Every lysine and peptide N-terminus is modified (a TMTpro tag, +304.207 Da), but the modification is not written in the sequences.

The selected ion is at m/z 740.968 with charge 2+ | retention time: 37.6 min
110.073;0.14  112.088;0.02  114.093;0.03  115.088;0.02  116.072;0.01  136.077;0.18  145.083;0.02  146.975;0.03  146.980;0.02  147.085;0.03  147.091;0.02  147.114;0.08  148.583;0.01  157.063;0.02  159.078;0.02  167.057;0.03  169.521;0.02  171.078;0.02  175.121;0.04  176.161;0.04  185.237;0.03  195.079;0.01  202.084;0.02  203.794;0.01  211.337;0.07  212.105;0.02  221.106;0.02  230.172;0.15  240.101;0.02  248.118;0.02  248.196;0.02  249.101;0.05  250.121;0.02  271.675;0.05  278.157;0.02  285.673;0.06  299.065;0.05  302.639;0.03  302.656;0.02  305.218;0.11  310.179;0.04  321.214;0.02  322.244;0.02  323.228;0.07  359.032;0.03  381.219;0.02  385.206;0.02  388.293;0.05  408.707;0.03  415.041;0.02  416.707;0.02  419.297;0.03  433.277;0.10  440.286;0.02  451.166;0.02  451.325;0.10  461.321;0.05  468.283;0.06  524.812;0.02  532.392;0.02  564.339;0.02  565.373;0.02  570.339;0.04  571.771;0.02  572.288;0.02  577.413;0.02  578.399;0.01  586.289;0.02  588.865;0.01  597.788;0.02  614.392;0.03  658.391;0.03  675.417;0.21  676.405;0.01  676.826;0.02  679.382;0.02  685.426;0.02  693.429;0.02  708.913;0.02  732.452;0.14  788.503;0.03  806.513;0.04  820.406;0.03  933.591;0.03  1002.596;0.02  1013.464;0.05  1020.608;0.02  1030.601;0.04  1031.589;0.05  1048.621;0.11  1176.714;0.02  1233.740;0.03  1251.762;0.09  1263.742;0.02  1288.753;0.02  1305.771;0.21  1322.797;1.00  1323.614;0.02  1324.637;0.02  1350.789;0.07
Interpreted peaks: 112.088 (imm(R-NH3)); 305.218 (intact tag); 451.325 (y1); 461.321 (b1); 532.392 (a2); 565.373 (y2); 658.391 (b3-NH3); 675.417 (b3); 676.405 (y3-NH3); 693.429 (y3); 732.452 (precursor-NH3^2+); 788.503 (b4); 806.513 (y4); 1002.596 (y6-H2O); 1020.608 (y6); 1030.601 (b6)
Peptide: RVDIQNK
Reliability: high
Could also be: none in contention
Chemical formula: C52[13C]14H115N15[15N]4O18 | Calculated monoisotopic mass: 1479.9019 Da | Bond coverage: 5 of 6 | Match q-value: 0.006 | Protein's organism: Mus musculus | Observed mass: 1479.921 Da

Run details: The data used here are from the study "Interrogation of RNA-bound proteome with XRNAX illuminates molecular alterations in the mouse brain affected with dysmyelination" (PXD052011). The sample is from Mus musculus. Recorded for this sample: material: whole brain. Enzymatic digestion was performed using trypsin. Acquired on Q Exactive HF-X with HCD.